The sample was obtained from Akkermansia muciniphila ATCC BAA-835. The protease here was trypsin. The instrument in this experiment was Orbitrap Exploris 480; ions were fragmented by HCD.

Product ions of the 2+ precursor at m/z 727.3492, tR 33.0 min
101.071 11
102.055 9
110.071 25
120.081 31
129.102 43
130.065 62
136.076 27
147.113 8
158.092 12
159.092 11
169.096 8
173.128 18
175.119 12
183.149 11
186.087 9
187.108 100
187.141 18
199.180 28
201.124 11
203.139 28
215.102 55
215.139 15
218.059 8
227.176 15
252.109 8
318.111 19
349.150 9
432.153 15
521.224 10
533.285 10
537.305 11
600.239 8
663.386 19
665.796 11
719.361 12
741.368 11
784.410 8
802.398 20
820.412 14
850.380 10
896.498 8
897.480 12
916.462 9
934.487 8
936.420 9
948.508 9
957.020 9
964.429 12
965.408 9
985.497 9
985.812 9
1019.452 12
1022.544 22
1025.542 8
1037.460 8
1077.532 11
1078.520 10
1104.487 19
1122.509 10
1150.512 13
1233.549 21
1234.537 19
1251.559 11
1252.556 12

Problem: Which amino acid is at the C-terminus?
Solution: Alanine (A)

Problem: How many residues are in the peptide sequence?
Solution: It has 13 residues.

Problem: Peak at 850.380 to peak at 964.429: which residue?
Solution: Difference 114.049, in line with asparagine (N) (residue mass 114.043).

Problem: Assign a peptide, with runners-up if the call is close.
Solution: DVCNPAIHNWTIA
Confidence: 99%

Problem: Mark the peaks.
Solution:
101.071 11 none
102.055 9 none
110.071 25 immonium H
120.081 31 none
129.102 43 none
130.065 62 none
136.076 27 none
147.113 8 none
158.092 12 none
159.092 11 immonium W
169.096 8 none
173.128 18 none
175.119 12 none
183.149 11 none
186.087 9 none
187.108 100 a2
187.141 18 none
199.180 28 none
201.124 11 none
203.139 28 y2
215.102 55 b2
215.139 15 none
218.059 8 none
227.176 15 none
252.109 8 none
318.111 19 b3
349.150 9 none
432.153 15 b4
521.224 10 none
533.285 10 int PAIHN
537.305 11 none
600.239 8 b6
663.386 19 none
665.796 11 none
719.361 12 int PAIHNW
741.368 11 y6
784.410 8 none
802.398 20 none
820.412 14 none
850.380 10 b8
896.498 8 none
897.480 12 none
916.462 9 none
934.487 8 none
936.420 9 none
948.508 9 none
957.020 9 none
964.429 12 b9
965.408 9 none
985.497 9 none
985.812 9 none
1019.452 12 none
1022.544 22 y9
1025.542 8 none
1037.460 8 none
1077.532 11 none
1078.520 10 none
1104.487 19 none
1122.509 10 a10
1150.512 13 b10
1233.549 21 b11-H2O
1234.537 19 b11-NH3
1251.559 11 b11
1252.556 12 b11 isotope

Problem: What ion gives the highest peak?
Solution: The signal at m/z 187.108 corresponds to a2, namely the first 2 residues (DV), charge 1+, minus CO.

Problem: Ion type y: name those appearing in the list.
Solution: y2, y6 and y9.

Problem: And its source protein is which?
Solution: Uncharacterized protein (Amuc_0533, B2UP01), residues 155 to 167.